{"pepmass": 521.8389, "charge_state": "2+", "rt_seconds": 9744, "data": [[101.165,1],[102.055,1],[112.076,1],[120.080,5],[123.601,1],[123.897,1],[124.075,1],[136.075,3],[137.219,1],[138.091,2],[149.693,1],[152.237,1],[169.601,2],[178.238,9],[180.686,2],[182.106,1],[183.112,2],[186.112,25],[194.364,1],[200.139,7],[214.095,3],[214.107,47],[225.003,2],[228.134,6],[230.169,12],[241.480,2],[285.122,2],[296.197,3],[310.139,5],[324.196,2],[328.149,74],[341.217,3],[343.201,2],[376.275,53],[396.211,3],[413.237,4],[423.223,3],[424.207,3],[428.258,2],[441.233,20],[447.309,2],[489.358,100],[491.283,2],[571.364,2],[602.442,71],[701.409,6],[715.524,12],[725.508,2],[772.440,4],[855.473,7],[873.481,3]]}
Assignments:
- intact tag, 230.169
- b(3)-H2O, 310.139
- b(3), 328.149
- y(1), 376.275
- a(4), 413.237
- b(4)-H2O, 423.223
- b(4), 441.233
- y(2), 489.358
- y(3), 602.442
- y(4), 715.524
Suggested sequence: (+42.01)-DLGLLLK(+229.16) - likely, 70%
Precursor neutral mass: 1041.663 Da

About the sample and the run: Sample: Felis catus. Conditions of this sample: material: kidney cortex. Proteolytic enzyme: trypsin. Data acquired on Orbitrap Fusion Lumos.